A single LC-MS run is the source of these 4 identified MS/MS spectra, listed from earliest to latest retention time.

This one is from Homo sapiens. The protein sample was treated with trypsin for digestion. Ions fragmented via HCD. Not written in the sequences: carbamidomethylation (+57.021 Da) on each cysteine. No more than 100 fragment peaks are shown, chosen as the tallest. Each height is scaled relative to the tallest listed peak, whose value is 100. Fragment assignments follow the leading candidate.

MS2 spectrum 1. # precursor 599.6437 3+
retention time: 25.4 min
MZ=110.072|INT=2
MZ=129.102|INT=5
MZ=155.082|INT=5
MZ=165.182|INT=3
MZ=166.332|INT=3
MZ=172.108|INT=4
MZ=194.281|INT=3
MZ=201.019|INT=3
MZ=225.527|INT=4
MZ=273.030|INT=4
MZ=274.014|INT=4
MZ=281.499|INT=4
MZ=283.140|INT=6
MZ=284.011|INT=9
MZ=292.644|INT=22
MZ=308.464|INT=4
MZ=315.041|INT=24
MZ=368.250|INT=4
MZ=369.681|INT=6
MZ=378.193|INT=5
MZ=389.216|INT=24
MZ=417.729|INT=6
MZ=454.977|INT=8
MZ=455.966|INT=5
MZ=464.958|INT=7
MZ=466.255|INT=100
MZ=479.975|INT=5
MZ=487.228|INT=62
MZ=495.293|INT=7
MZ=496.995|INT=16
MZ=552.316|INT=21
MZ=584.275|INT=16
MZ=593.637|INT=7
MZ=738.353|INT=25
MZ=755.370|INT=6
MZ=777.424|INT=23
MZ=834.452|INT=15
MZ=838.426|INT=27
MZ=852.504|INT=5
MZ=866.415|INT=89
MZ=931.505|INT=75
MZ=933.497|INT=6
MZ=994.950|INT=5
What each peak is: 495.293 = y5; 552.316 = y6 +G; 777.424 = y8 +PQ; 389.216 = y8^2+; 834.452 = y9 +G; 417.729 = y9^2+; 931.505 = y10 +P; 466.255 = y10^2+; 487.228 = b5; 584.275 = b6 +P; 292.644 = b6^2+; 738.353 = b8 +PG; 369.681 = b8^2+; 866.415 = b9 +Q; 129.102 = y1-H2O; 593.637 = prec-H2O^3+; 155.082 = internal GP; 283.140 = internal PGQ
Sequences that fit:
1. RGESGPPGQPGPQGPPGPK (confidence 90%)

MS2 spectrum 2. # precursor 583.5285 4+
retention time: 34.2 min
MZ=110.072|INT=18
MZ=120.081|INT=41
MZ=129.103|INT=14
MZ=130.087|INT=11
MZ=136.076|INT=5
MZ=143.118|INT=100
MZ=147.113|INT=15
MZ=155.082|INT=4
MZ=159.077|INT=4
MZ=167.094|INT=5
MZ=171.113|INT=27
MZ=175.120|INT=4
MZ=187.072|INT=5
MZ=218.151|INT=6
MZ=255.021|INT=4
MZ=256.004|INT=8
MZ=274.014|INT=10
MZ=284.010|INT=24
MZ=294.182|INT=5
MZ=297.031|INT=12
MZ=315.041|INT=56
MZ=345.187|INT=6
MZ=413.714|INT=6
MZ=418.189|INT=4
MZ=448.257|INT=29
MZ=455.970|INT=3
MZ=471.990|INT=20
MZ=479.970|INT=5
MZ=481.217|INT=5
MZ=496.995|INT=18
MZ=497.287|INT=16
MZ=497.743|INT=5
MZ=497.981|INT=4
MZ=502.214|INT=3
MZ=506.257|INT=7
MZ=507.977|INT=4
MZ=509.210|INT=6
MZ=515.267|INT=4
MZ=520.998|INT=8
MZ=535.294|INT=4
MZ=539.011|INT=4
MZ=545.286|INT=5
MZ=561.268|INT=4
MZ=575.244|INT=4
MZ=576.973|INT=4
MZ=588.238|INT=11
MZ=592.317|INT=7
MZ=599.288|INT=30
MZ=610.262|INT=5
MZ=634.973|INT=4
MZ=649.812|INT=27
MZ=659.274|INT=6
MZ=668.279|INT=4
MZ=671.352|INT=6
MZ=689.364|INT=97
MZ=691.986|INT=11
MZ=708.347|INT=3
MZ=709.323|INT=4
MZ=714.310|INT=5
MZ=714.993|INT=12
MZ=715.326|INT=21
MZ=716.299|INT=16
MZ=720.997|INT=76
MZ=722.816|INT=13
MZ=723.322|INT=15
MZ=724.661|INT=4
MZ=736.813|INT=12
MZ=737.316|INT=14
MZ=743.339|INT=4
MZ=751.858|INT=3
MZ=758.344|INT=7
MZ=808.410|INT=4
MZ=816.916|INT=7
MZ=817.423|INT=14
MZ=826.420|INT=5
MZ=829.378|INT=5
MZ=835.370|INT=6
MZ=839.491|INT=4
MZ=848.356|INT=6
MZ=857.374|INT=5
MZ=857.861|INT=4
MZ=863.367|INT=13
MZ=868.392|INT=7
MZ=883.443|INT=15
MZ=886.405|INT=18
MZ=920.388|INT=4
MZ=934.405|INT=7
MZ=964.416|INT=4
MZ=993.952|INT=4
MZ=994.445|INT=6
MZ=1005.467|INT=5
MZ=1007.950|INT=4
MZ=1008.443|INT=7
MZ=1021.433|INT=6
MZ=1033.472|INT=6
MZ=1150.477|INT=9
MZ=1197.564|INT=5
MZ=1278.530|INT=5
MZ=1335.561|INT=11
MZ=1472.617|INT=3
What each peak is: 147.113 = y1 +K; 294.182 = y2 +F; 448.257 = y4 +PG; 535.294 = y5 +S; 592.317 = y6 +G; 689.364 = y7 +P; 345.187 = y7^2+; 826.420 = y8 +H; 413.714 = y8^2+; 883.443 = y9 +G; 506.257 = y10^2+ +Q; 1197.564 = y12 +GE; 599.288 = y12^2+; 649.812 = y13^2+ +T; 751.858 = y15^2+ +GF; 691.986 = y21^3+; 720.997 = y22^3+ +S; 171.113 = b2 +GL; 758.344 = b8; 829.378 = b9 +A; 886.405 = b10 +G; 1033.472 = b11 +F; 129.103 = y1-H2O; 130.087 = y1-NH3; 671.352 = y7-H2O; 808.410 = y8-H2O; 497.743 = y10-NH3^2+; 743.339 = y15-NH3^2+; 868.392 = b10-H2O; 143.118 = a2; 155.082 = internal PG; 159.077 = internal TG; 187.072 = internal DA; 110.072 = imm. H; 120.081 = imm. F
Sequences that fit:
1. GLSGDRGDAGFTGEQGHPGSPGFK (confidence 99%)

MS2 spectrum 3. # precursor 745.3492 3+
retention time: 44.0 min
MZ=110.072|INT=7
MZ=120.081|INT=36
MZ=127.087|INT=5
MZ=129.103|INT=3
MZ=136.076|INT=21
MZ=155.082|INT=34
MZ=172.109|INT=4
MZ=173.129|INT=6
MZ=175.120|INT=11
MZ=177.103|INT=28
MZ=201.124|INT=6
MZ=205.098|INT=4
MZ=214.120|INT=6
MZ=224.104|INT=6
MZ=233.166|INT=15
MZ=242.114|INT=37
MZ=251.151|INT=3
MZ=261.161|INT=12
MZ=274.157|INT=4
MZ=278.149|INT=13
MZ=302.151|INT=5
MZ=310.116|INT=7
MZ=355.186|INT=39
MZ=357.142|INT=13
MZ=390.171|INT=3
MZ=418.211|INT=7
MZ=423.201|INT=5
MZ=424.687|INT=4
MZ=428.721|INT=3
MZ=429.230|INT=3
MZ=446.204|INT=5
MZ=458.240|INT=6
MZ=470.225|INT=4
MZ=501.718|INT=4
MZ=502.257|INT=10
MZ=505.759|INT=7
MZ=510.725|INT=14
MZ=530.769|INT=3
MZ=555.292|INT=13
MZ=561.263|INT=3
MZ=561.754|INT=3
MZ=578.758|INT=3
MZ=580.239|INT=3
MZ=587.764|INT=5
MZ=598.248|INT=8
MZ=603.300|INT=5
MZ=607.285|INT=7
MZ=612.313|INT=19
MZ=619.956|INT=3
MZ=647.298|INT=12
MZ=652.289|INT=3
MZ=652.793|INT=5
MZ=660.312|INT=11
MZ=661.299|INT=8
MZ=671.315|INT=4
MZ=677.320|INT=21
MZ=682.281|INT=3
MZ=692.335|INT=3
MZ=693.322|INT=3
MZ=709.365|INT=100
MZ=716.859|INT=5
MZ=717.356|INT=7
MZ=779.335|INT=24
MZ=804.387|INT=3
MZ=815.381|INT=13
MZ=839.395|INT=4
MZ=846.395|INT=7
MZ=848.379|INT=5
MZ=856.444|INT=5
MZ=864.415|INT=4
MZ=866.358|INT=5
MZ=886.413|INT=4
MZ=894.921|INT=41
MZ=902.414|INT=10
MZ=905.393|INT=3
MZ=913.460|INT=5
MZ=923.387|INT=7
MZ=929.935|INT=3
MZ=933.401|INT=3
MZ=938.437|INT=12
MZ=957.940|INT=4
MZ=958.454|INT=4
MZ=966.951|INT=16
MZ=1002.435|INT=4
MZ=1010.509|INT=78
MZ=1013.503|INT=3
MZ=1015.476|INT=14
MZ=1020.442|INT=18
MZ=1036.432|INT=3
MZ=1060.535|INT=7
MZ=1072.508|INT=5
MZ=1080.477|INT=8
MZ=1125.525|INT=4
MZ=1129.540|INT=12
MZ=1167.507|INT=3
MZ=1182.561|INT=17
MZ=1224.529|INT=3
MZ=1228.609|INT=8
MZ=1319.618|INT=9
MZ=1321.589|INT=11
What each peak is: 175.120 = y1 +R; 458.240 = y4 +PGE; 555.292 = y5 +P; 278.149 = y5^2+; 612.313 = y6 +G; 709.365 = y7 +P; 355.186 = y7^2+; 428.721 = y8^2+ +F; 913.460 = y9 +G; 1010.509 = y10 +P; 505.759 = y10^2+; 1182.561 = y12 +GD; 1319.618 = y13 +H; 660.312 = y13^2+; 716.859 = y14^2+ +I; 846.395 = y17^2+ +GSD; 894.921 = y18^2+ +P; 938.437 = y19^2+ +S; 966.951 = y20^2+ +G; 1015.476 = y21^2+ +P; 677.320 = y21^3+; 205.098 = b2 +GF; 302.151 = b3 +P; 446.204 = b5 +GS; 1224.529 = b13; 1321.589 = b14 +P; 661.299 = b14^2+; 692.335 = y7-NH3; 886.413 = y18-NH3^2+; 929.935 = y19-NH3^2+; 957.940 = y20-H2O^2+; 652.289 = b14-H2O^2+; 177.103 = a2; 274.157 = a3; 418.211 = a5; 127.087 = internal PG-CO; 155.082 = internal PG; 224.104 = internal PGS-H2O; 242.114 = internal PGS; 251.151 = internal IH; 310.116 = internal HGD; 357.142 = internal PGSD; 423.201 = internal DIHG; 470.225 = internal PGSDI; 607.285 = internal PGSDIH; 110.072 = imm. H; 120.081 = imm. F; 652.793 = b14-H2O^2+ iso1; 717.356 = y14^2+ iso1
Sequences that fit:
1. GFPGSPGSDIHGDPGFPGPPGER (confidence 99%)

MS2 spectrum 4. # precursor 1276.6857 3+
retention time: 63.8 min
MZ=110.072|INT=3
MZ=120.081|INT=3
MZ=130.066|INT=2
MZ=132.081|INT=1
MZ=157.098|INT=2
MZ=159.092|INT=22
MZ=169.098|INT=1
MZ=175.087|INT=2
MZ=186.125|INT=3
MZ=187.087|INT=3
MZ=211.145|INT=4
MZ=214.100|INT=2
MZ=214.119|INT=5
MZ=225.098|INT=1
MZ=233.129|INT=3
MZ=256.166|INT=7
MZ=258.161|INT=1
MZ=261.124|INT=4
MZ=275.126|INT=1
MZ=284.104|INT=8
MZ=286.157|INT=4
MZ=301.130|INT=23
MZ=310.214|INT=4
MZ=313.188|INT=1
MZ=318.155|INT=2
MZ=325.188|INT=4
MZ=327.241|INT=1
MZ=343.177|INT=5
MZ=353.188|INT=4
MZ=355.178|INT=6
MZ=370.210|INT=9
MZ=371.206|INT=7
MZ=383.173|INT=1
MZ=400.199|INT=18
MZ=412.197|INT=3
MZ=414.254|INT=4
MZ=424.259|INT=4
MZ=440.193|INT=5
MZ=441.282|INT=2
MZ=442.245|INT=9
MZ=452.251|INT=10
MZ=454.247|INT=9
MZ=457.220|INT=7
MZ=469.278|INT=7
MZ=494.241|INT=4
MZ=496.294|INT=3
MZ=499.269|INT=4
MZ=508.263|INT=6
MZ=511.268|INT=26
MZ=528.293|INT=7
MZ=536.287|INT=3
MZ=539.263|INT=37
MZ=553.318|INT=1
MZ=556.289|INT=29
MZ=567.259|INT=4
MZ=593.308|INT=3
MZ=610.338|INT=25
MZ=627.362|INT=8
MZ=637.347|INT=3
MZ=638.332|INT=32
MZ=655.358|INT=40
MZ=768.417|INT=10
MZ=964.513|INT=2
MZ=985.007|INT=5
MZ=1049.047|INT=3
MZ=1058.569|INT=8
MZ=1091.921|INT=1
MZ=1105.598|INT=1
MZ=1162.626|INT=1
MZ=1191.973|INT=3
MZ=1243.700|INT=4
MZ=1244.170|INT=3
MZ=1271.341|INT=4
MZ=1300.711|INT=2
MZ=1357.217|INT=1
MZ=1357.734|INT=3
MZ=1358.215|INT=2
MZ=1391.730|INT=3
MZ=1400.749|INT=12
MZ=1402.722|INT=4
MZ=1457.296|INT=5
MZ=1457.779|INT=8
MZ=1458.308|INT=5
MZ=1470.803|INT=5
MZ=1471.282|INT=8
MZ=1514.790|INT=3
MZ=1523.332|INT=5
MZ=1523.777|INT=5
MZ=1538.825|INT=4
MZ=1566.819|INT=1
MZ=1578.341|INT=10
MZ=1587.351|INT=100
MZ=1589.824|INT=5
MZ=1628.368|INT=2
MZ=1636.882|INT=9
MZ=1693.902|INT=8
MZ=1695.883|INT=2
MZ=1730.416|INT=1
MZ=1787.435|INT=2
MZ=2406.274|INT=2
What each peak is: 371.206 = y3 +HSK; 508.263 = y4 +H; 768.417 = y6 +LF; 985.007 = y18^2+; 1049.047 = y19^2+ +K; 1105.598 = y20^2+ +I; 1357.217 = y24^2+; 1400.749 = y25^2+ +S; 1457.296 = y26^2+ +I; 1538.825 = y27^2+ +Y; 1636.882 = y29^2+ +VP; 1693.902 = y30^2+ +N; 157.098 = b2 +VG; 256.166 = b3 +V; 442.245 = b4 +W; 556.289 = b5 +N; 655.358 = b6 +V; 1587.351 = b29^2+; 1391.730 = y25-H2O^2+; 1628.368 = y29-NH3^2+; 539.263 = b5-NH3; 637.347 = b6-H2O; 638.332 = b6-NH3; 1578.341 = b29-H2O^2+; 414.254 = a4; 528.293 = a5; 627.362 = a6; 186.125 = internal KG; 214.119 = internal NV; 225.098 = internal HS; 233.129 = internal PY-CO; 258.161 = internal VW-CO; 261.124 = internal PY; 275.126 = internal HH; 286.157 = internal VW; 301.130 = internal WN; 343.177 = internal GVW; 400.199 = internal VWN; 457.220 = internal GVWN; 499.269 = internal VWNV; 110.072 = imm. H; 120.081 = imm. F; 159.092 = imm. W
Sequences that fit:
1. VGVWNVPYISNIYLIKGSALRGELQSSDLFHHSK (confidence 90%)